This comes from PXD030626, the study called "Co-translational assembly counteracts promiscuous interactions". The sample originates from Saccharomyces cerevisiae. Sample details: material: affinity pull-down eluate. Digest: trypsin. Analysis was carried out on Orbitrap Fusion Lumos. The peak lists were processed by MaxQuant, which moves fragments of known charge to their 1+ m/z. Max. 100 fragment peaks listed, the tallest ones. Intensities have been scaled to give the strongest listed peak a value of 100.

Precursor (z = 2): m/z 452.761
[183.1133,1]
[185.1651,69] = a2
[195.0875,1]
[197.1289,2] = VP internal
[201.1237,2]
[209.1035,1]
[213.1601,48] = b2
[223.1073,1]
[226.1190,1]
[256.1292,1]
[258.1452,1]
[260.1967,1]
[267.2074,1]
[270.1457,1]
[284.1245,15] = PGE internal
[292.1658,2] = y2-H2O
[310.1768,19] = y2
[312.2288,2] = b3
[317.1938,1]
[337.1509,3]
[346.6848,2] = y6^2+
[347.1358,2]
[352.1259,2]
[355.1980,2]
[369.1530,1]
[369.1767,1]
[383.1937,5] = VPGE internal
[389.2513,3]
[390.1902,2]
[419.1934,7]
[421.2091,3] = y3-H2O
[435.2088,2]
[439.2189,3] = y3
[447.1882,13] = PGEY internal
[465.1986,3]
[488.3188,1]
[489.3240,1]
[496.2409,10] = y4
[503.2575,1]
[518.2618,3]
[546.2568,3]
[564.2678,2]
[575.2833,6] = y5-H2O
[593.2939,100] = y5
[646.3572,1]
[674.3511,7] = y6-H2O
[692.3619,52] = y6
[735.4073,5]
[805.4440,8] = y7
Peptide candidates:
- VIVPGEYK (almost certain)
PTMs: none | Calculated mass: 903.5066 Da | Matched intensity: 86% | Cleavages seen: 6 of 7 | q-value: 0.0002 | Protein: FACT complex subunit POB3 (POB3, Q04636) | Protein positions: 369-376 | Measured neutral mass: 903.507 Da | Order not fixed by the main ion series: Y7-K8